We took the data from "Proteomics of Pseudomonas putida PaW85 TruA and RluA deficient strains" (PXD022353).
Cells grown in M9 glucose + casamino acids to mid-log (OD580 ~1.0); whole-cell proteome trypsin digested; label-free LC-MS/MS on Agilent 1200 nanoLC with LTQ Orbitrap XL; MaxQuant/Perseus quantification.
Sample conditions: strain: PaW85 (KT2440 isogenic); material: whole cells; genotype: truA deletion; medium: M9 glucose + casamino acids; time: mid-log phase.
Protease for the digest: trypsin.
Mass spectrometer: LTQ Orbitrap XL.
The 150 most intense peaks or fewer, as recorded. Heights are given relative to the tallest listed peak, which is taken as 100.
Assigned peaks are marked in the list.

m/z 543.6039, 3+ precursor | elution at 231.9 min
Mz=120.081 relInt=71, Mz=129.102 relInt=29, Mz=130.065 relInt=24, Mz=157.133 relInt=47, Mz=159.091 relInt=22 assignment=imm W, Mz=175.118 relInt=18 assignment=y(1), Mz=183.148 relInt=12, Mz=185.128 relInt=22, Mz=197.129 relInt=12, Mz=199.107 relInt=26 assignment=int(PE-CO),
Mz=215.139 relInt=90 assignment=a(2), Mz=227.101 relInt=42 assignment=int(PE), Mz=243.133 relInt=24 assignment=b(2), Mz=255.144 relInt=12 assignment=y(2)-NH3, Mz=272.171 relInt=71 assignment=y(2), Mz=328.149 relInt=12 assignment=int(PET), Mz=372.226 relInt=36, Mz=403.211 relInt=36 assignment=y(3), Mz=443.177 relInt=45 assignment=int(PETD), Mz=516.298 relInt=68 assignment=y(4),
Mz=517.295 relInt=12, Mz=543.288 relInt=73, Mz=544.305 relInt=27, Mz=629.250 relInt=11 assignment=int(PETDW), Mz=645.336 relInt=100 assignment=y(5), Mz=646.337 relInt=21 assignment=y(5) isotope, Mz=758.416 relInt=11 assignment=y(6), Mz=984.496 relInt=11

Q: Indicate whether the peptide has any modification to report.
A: Modifications to report: none.

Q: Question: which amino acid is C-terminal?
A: Arginine (R).

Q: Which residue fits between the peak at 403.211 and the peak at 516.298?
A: Spacing 113.087 -> leucine or isoleucine (L/I), residue mass 113.084.

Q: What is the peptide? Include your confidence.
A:
1. ELPETDWLELMPR, very strong, 99%

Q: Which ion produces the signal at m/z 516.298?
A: m/z 516.298 = y(4); the last 4 residues (LMPR), charge 1+.

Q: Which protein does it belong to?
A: Lipoprotein (PP_5333, Q88C50), residues 31 to 43.

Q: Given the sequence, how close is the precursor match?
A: The calculated value is m/z 543.6045, and the resulting error is -1.1 ppm.

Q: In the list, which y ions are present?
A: y1, y2, y3, y4, y5 and y6.